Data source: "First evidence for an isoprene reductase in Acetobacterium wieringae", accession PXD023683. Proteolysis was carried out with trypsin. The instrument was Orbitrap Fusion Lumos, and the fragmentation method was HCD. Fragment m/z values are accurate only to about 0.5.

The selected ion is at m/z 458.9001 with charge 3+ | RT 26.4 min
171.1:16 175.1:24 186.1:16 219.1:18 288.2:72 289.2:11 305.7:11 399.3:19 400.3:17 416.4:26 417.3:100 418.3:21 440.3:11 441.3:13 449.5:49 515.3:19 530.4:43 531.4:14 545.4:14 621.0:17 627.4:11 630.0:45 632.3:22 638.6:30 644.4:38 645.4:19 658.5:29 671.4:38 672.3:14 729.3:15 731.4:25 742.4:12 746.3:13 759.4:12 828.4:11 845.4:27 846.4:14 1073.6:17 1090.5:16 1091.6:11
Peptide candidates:
#1 VGKDDTDNLEIR [0.99]
Modified residues: none
Molecular formula: C56H95N17O23
Theoretical neutral mass: 1373.6787 Da
Share of listed intensity explained: 57%
Bonds covered: 9 of 11
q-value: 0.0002
Stretches of unproven order: G2-K3
Fragment ions: 175.1 y1; 288.2 y2; 417.3 y3; 530.4 y4; 644.4 y5; 759.4 y6; 1090.5 y9; 638.6 y11^2+; 515.3 b5; 731.4 b7; 845.4 b8; 399.3 y3-18; 627.4 y5-17; 742.4 y6-17; 828.4 b8-17; 418.3 y3 isotope; 531.4 y4 isotope; 645.4 y5 isotope; 846.4 b8 isotope; 1091.6 y9 isotope